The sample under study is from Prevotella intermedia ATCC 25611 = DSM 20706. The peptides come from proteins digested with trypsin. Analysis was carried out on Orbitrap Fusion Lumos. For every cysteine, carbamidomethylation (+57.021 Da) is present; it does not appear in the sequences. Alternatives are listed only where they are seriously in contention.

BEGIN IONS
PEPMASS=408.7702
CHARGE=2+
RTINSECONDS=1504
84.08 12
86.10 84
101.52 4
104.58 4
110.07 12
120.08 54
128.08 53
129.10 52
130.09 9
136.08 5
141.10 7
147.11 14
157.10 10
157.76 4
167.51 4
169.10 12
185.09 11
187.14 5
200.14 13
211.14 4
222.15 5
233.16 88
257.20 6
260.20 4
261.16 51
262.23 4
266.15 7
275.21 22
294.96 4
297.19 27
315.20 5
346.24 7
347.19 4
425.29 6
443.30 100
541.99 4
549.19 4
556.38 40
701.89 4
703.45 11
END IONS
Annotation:
147.11 y1 +K
275.21 y2 +K
346.24 y3 +A
443.30 y4 +P
222.15 y4++
556.38 y5 +I
703.45 y6 +F
261.16 b2 +LF
129.10 y1-H2O
130.09 y1-NH3
257.20 y2-H2O
425.29 y4-H2O
233.16 a2
141.10 int. PA-CO
169.10 int. PA
200.14 int. AK
211.14 int. IP
297.19 int. PAK
84.08 K-NH3 immonium
86.10 L/I immonium
120.08 F immonium
Assignment: LFIPAKK
How sure: 99%
PTMs: none
Elemental formula: C41H69N9O8
Calculated mass: 815.5269 Da
Mass error: -1.3 ppm
Precursor neutral mass: 815.526 Da
Residues the ladder does not order: none